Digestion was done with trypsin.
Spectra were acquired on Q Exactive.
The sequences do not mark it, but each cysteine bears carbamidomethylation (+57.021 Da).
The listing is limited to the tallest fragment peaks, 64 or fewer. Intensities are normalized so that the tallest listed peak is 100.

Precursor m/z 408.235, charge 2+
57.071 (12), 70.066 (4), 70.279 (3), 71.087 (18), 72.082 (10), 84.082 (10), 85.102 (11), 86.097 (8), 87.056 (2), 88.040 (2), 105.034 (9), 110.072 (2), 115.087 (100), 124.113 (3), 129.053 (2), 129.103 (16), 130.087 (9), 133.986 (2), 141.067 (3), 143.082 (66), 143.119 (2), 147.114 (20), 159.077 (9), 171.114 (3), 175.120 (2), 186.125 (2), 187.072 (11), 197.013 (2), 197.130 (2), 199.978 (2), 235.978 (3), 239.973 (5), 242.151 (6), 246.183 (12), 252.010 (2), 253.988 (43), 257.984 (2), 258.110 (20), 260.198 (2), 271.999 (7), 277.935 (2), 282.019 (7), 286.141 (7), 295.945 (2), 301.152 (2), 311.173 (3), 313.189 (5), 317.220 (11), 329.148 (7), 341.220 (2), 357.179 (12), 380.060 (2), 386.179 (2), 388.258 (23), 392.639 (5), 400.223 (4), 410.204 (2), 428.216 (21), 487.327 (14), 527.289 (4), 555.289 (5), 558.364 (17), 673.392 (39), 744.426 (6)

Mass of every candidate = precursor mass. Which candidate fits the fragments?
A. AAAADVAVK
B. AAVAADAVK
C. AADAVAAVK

C fits best. The b and y ions that match come to 6 for A, 8 for B and 12 for C.

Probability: 99%
Assignments: 115.087 = a2; 143.082 = b2; 673.392 = y7; 388.258 = y4; 428.216 = b5; 147.114 = y1; 258.110 = b3; 558.364 = y6; 129.103 = y1-H2O; 487.327 = y5; 246.183 = y2; 357.179 = internal-ADAV; 187.072 = internal-AD; 317.220 = y3; 72.082 = immonium V; 84.082 = immonium K-NH3; 159.077 = internal-AD-CO; 130.087 = y1-NH3; 329.148 = b4; 286.141 = internal-DAV; 242.151 = internal-AVA; 744.426 = y8; 313.189 = internal-AVAA; 400.223 = a5; 171.114 = internal-AV; 88.040 = immonium D; 410.204 = b5-H2O; 301.152 = a4; 341.220 = internal-VAAV; 143.119 = internal-AV-CO